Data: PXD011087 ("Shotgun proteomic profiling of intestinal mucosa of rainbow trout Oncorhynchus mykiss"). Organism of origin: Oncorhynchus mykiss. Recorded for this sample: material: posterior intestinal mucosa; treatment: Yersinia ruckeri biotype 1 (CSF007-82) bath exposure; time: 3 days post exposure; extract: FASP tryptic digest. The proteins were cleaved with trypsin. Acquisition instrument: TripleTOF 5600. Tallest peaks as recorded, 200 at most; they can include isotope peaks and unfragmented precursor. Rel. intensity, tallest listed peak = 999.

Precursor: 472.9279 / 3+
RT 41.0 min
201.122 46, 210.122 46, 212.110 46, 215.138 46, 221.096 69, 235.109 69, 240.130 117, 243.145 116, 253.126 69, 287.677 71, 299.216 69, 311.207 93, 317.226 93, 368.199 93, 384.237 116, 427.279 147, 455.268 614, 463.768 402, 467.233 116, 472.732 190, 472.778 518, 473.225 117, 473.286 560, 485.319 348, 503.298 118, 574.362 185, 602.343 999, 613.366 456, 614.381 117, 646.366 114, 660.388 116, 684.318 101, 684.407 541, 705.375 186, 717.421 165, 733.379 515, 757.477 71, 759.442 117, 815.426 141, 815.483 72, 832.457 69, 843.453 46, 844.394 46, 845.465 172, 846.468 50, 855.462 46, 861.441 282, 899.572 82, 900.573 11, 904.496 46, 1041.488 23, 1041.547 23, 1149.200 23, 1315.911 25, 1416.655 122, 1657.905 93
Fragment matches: 613.37: y7, 684.41: y8 +A, 384.24: b3 +RVQ, 455.27: b4 +A, 602.34: b5 +F, 733.38: b6 +M, 861.44: b8 +AG, 427.28: a4
Suggested sequence: RVQAFMAGAPAAVK (0.90)
Modified residues: none | Calculated monoisotopic mass: 1415.7707 Da | Error: -6.3 ppm | Matched intensity: 39% | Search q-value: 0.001 | Neutral mass: 1415.762 Da | Residues the ladder does not order: R1-Q3, A9-K14